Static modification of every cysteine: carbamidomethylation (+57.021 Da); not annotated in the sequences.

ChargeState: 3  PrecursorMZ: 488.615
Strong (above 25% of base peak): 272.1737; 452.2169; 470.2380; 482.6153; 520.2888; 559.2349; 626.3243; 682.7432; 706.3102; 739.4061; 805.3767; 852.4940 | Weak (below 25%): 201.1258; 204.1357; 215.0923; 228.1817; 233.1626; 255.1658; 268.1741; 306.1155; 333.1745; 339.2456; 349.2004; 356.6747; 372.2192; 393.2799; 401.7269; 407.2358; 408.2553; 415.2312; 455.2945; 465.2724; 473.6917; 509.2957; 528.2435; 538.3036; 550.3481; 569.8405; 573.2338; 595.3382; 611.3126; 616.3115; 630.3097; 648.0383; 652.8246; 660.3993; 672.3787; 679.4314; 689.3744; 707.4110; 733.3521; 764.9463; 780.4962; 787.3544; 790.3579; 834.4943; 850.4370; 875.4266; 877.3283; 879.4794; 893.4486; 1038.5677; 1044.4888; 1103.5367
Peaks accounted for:
333.1745	y3
407.2358	internal-LGVH
408.2553	b4-H2O
452.2169	y4-H2O
470.2380	y4
482.6153	precursor-H2O(3+)
626.3243	y6
707.4110	b6-H2O
739.4061	y7
834.4943	y8-H2O
852.4940	y8
1038.5677	y9
Assignment: QALIWLLGVHGEK
Confidence in the match: very high, 99%
Modifications: none; Theoretical neutral mass: 1462.8296 Da; Bonds covered: 6 of 12; Observed mass: 1462.823 Da

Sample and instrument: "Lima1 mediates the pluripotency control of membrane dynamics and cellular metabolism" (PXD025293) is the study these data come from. Source organism: Mus musculus. Digestion enzyme: trypsin. Instrument: timsTOF Pro. Multiply charged fragments may be listed at their singly charged m/z, since the data were charge-deconvoluted.